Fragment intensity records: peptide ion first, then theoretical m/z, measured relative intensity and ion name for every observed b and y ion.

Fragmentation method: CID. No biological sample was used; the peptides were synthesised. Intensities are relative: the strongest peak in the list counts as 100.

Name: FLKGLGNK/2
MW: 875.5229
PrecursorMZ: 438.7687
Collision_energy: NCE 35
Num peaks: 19
147.113 6 y1
216.134 1 y4 2+
261.156 19 y2
261.160 19 b2
280.184 1 b5 2+
308.692 26 y6 2+
308.694 26 b6 2+
318.177 14 y3
365.235 16 y7 2+
365.716 16 b7 2+
389.255 4 b3
431.261 10 y4
446.276 2 b4
488.283 64 y5
559.360 9 b5
616.378 100 y6
616.382 100 b6
729.462 11 y7
730.425 10 b7

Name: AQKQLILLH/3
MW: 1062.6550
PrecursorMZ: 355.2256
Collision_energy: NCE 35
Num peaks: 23
110.071 4 Imm-H
156.077 22 y1
191.626 3 y3 2+
200.103 8 b2
228.632 2 b4 2+
248.168 12 y4 2+
269.161 10 y2
285.174 17 b5 2+
304.710 6 y5 2+
328.198 32 b3
341.716 40 b6 2+
382.245 100 y3
398.258 3 b7 2+
432.787 36 y7 2+
454.800 2 b8 2+
456.257 8 b4
495.329 33 y4
496.816 20 y8 2+
569.341 20 b5
608.413 3 y5
682.425 2 b6
736.472 1 y6
795.509 1 b7

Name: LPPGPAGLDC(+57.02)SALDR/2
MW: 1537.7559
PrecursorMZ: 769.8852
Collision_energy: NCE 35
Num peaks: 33
290.146 1 y2
308.197 1 b3
365.218 1 b4
403.230 1 y3
418.682 1 y7 2+
462.271 1 b5
474.267 1 y4
475.224 3 y8 2+
503.735 1 y9 2+
533.308 1 b6
539.253 1 y10 2+
561.299 1 y5
587.780 4 y11 2+
590.330 1 b7
616.290 2 y12 2+
664.817 59 y13 2+
703.414 3 b8
713.343 100 y14 2+
721.330 7 y6
818.441 3 b9
836.357 4 y7
949.441 2 y8
978.471 1 b10
1006.462 5 y9
1065.503 1 b11
1077.499 1 y10
1136.541 1 b12
1174.552 6 y11
1231.574 4 y12
1249.625 1 b13
1328.626 41 y13
1364.651 3 b14
1425.679 1 y14

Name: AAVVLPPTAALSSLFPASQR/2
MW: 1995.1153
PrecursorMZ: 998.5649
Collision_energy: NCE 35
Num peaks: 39
303.178 1 y2
341.218 3 b4
390.210 1 y3
454.302 10 b5
461.247 1 y4
551.355 2 b6
553.304 1 y10 2+
558.299 27 y5
624.341 1 y12 2+
648.408 1 b7
705.368 16 y6
749.456 1 b8
771.917 100 y15 2+
818.452 3 y7
820.493 4 b9
828.459 10 y16 2+
877.994 2 y17 2+
891.530 3 b10
905.484 6 y8
927.528 2 y18 2+
963.046 1 y19 2+
992.516 2 y9
1004.614 1 b11
1091.646 3 b12
1105.600 4 y10
1176.637 5 y11
1178.678 2 b13
1247.674 1 y12
1291.762 6 b14
1348.722 1 y13
1438.830 12 b15
1445.775 3 y14
1535.883 1 b16
1542.828 49 y15
1606.920 1 b17
1655.911 2 y16
1693.952 1 b18
1754.980 1 y17
1822.011 1 b19

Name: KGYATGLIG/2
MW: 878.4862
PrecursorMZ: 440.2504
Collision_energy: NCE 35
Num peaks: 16
186.124 1 b2
189.123 8 y2
261.140 1 b5 2+
302.207 1 y3
346.192 5 b7 2+
349.187 1 b3
359.229 1 y4
402.734 100 b8 2+
420.224 1 b4
460.277 1 y5
521.272 2 b5
531.314 1 y6
578.293 1 b6
691.377 47 b7
751.398 1 y8
804.461 3 b8

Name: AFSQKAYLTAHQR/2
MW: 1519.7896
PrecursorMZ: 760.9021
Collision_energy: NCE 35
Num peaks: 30
219.113 3 b2
303.178 6 y2
306.145 3 b3
317.171 1 b6 2+
363.206 1 y6 2+
434.203 5 b4
440.236 15 y3
455.245 1 b8 2+
480.257 1 y8 2+
511.274 23 y4
541.287 1 b10 2+
544.304 11 y9 2+
562.298 7 b5
608.333 6 y10 2+
612.321 41 y5
633.336 25 b6
651.849 37 y11 2+
725.383 49 y12 2+
725.405 49 y6
796.399 11 b7
888.469 75 y7
909.483 14 b8
959.506 100 y8
1010.531 7 b9
1081.568 8 b10
1087.601 22 y9
1215.659 3 y10
1218.627 9 b11
1302.691 3 y11
1346.685 6 b12

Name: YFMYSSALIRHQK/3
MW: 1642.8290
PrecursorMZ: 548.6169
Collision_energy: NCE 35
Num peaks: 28
275.171 1 y2
311.139 13 b2
341.211 1 y5 2+
412.230 1 y3
433.272 1 y7 2+
442.180 3 b3
476.788 2 y8 2+
520.304 10 y9 2+
568.331 1 y4
601.836 15 y10 2+
605.243 1 b4
616.810 1 b10 2+
667.356 100 y11 2+
681.415 1 y5
685.340 1 b11 2+
692.275 1 b5
740.890 12 y12 2+
779.307 1 b6
794.500 1 y6
850.344 1 b7
865.537 1 y7
952.569 1 y8
963.428 1 b8
1039.601 1 y9
1076.512 1 b9
1202.664 1 y10
1232.613 1 b10
1369.672 1 b11

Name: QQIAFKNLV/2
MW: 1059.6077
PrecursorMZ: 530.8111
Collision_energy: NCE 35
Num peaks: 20
231.170 3 y2
257.124 7 b2
345.213 2 y3
346.211 1 y6 2+
358.708 1 b6 2+
370.208 6 b3
402.753 5 y7 2+
415.730 2 b7 2+
441.246 6 b4
466.782 1 y8 2+
472.272 20 b8 2+
473.308 100 y4
588.314 11 b5
620.377 29 y5
691.414 29 y6
716.409 2 b6
804.498 20 y7
830.452 1 b7
932.556 1 y8
943.536 1 b8